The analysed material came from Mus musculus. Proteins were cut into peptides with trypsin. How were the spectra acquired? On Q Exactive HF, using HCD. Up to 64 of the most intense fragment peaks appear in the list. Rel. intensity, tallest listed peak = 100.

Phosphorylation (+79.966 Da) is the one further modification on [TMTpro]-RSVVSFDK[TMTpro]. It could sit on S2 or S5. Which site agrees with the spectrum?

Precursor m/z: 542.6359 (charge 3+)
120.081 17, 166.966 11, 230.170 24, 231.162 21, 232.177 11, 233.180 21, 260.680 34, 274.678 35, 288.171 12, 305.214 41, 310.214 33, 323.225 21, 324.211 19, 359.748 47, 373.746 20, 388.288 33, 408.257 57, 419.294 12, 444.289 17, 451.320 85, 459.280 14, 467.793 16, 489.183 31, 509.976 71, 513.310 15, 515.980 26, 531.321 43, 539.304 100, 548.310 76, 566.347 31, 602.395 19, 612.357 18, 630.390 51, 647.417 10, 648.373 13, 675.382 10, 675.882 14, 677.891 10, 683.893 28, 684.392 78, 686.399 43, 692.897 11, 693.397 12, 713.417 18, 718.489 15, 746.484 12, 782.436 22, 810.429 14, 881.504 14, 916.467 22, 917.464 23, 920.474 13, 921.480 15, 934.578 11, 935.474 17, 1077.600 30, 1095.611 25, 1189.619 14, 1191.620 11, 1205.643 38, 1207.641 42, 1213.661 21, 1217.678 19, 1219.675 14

The ions b2++ at 274.678, b3++ at 324.211 and b4++ at 373.746 fit S5 and not S2. Modified at S5: [TMTpro]-RSVVS[Phospho]FDK[TMTpro].

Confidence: confident
Assigned peaks:
539.304 → b7-H3PO4++
451.320 → y1
509.976 → precursor-H3PO4+++
408.257 → b5-H3PO4++
630.390 → b3-NH3
531.321 → b2-NH3
305.214 → intact tag
274.678 → b2++
566.347 → y2
1077.600 → b7-H3PO4
782.436 → y4-H3PO4
231.162 → b1++
373.746 → b4++
324.211 → b3++
713.417 → y3
120.081 → F immonium
718.489 → a4
881.504 → y5-H3PO4
746.484 → b4
647.417 → b3